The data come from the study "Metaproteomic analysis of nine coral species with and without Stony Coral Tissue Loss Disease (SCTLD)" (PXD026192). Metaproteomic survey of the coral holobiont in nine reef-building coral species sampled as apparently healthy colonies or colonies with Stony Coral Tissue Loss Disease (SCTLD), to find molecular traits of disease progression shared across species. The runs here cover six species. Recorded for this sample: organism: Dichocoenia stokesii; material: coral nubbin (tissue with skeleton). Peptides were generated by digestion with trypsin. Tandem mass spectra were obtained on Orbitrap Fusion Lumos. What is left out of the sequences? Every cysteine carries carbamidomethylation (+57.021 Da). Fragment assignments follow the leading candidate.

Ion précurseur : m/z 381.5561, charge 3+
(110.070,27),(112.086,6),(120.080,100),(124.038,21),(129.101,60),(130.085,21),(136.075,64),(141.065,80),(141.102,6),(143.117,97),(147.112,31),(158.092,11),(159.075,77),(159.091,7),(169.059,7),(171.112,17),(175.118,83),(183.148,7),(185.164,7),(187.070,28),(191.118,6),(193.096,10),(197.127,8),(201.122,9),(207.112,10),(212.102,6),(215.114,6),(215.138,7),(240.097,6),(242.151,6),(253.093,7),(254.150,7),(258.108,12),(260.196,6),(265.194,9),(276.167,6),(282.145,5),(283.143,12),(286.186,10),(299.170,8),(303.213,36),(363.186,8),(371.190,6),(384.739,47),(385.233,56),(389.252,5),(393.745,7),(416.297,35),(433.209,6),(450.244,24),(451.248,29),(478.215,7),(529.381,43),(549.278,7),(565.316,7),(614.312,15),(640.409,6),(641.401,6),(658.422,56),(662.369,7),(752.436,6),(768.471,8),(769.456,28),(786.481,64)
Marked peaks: 112.09 immonium R-NH3, 158.09 y1-NH3, 175.12 y1, 240.10 b2-H2O, 258.11 b2, 265.19 y4^2+, 286.19 y2-NH3, 303.21 y2, 371.19 internal QEL, 384.74 y6-H2O^2+, 385.23 y6-NH3^2+, 393.75 y6^2+, 416.30 y3, 529.38 y4, 640.41 y5-H2O, 641.40 y5-NH3, 658.42 y5, 768.47 y6-H2O, 769.46 y6-NH3, 786.48 y6
Ranked matches:
#1 EQVQELLKR - very high
Elemental formula: C49H87N15O16; Calculated mass: 1141.6455 Da; Bond coverage: 7 of 8; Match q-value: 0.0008; Neutral mass: 1141.646 Da